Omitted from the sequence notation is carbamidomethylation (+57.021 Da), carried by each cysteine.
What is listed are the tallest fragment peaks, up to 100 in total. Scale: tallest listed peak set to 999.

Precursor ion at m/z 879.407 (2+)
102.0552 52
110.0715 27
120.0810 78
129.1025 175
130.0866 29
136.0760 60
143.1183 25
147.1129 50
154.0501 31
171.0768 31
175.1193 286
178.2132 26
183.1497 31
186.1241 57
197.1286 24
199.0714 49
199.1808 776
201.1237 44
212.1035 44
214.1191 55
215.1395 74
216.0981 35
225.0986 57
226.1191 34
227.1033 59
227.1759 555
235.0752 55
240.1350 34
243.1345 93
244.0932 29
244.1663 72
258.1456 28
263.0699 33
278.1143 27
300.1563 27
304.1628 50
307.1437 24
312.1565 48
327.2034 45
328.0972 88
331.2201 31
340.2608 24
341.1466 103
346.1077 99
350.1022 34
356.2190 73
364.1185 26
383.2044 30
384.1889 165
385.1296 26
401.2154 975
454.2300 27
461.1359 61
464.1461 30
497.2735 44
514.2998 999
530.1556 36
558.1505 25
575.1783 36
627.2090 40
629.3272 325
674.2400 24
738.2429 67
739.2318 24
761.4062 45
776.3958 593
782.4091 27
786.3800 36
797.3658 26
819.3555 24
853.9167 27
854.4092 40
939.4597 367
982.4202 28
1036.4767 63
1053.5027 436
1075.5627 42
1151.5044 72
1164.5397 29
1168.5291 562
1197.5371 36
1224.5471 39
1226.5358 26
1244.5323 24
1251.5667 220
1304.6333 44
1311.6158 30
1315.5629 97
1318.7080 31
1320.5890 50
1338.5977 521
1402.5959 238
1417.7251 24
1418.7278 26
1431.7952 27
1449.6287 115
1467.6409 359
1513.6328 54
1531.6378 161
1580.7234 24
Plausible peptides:
1. LLESM[Oxidation]DNYFDLPER [99%]
Elemental formula: C77H116N18O27S
Calculated mass: 1756.7978 Da
Share of listed intensity explained: 78%
Measured neutral mass: 1756.799 Da
What each peak is:
y1 +R: 175.1193
y2 +E: 304.1628
y3 +P: 401.2154
y4 +L: 514.2998
y5 +D: 629.3272
y6 +F: 776.3958
y7 +Y: 939.4597
y8 +N: 1053.5027
y9 +D: 1168.5291
y10 +M[Oxidation]: 1315.5629
y11 +S: 1402.5959
y12 +E: 1531.6378
b2 +LL: 227.1759
b3 +E: 356.2190
b7: 819.3555
b8 +Y: 982.4202
y3-H2O: 383.2044
y3-NH3: 384.1889
y4-NH3: 497.2735
y8-NH3: 1036.4767
y9-NH3: 1151.5044
y10-CH4SO: 1251.5667
y11-CH4SO: 1338.5977
y12-CH4SO: 1467.6409
y12-H2O: 1513.6328
y13-CH4SO: 1580.7234
a2: 199.1808
int(LE-CO): 215.1395
int(PE): 227.1033
int(SM[Oxidation]): 235.0752
int(LE): 243.1345
int(M[Oxidation]D): 263.0699
int(NY): 278.1143
int(ESM[Oxidation]-H2O): 346.1077
int(SM[Oxidation]D): 350.1022
int(ESM[Oxidation]): 364.1185
int(SM[Oxidation]DN): 464.1461
immonium E: 102.0552
immonium F: 120.0810
immonium Y: 136.0760

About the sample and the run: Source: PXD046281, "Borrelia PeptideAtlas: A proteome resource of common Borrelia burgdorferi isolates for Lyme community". The sample derives from Borreliella burgdorferi. Sample conditions: run type: fraction series; strain: B31-5A4; extract: total proteome, high pH reversed-phase fractionation; fraction: fraction 14.